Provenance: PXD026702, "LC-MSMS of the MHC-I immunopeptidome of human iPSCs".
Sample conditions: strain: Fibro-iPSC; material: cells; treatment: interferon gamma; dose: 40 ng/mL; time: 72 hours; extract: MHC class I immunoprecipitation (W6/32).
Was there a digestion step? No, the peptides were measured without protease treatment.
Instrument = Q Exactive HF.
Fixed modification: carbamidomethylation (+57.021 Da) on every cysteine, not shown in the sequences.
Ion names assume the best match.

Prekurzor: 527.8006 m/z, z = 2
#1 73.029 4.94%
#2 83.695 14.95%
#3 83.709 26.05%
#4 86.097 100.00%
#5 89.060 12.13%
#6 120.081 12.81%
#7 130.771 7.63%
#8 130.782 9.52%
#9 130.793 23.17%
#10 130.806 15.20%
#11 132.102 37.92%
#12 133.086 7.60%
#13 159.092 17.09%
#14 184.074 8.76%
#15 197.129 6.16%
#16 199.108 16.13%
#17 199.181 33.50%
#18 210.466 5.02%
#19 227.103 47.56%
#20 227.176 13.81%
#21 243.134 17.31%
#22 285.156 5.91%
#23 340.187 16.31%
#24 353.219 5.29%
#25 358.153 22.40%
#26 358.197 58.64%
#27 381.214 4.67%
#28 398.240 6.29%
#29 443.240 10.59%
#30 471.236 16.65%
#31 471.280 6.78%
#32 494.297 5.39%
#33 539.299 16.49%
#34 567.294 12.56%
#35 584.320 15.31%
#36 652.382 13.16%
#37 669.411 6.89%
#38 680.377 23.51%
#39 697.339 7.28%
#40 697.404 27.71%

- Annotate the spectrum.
  y1 +I 132.102
y3 +PE 358.197
y4 +L 471.280
b2 +LL 227.176
b5 +WGN 584.320
b6 +L 697.404
y2-18 243.134
y3-18 340.187
b5-17 567.294
b6-17 680.377
a2 199.181
a6 669.411
PE-28 internal 199.108
PE internal 227.103
GNL internal 285.156
WGN internal 358.153
LWGN internal 471.236
imm(L/I) 86.097
imm(W) 159.092

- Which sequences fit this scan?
  1) LLWGNLPEI | 0.99

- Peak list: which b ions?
  b2, b5 and b6.